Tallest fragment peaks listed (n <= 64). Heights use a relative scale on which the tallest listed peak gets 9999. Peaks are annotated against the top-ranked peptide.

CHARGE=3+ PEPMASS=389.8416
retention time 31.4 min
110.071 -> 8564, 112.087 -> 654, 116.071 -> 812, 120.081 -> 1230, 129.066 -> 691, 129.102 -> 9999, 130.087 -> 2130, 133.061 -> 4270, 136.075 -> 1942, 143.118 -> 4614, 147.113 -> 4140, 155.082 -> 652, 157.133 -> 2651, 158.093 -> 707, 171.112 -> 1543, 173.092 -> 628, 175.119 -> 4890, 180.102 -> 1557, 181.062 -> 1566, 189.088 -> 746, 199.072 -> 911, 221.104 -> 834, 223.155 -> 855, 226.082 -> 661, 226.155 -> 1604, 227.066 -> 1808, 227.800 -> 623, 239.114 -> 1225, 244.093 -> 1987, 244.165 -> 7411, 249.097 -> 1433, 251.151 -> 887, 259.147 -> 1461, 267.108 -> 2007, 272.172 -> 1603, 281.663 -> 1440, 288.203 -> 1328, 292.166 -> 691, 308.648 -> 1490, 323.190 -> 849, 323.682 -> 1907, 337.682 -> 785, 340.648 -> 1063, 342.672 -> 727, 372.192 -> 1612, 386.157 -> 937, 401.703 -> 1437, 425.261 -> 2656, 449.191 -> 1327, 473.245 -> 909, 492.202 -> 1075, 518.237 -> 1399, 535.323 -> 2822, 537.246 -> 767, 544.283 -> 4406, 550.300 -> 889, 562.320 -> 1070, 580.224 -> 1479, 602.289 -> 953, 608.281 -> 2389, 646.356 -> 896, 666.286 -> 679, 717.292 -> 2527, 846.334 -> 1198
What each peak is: 175.119 -> y1 +R | 449.191 -> y3 +NC[+57.0215] | 580.224 -> y4 +M | 717.292 -> y5 +H | 846.334 -> y6 +E | 492.202 -> y7++ +H | 158.093 -> y1-NH3 | 157.133 -> a2 | 110.071 -> Imm-H | 112.087 -> Imm-R-NH3
Candidate: AIHEHMNC[+57.0215]R, 99%
Mods: carbamidomethylation on C8
Molecular formula: C46H74N18O14S2
Explained intensity: 21%
Bond coverage: 6 of 8
From protein: RanBP-type and C3HC4-type zinc finger-containing protein 1 (Rbck1, Q9WUB0)
Protein positions: 402-410
Organism: Mus musculus
Measured neutral mass: 1166.503 Da
Order not shown by the fragments: A1-I2, N7-C8

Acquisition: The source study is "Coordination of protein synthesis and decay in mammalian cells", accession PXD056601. Sample origin: Mus musculus. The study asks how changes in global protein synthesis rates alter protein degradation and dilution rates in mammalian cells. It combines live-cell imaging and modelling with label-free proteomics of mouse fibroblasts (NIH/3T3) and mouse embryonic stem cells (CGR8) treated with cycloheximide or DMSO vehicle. Digestion protease: trypsin. Fragmentation by HCD; spectra measured on Orbitrap Exploris 480.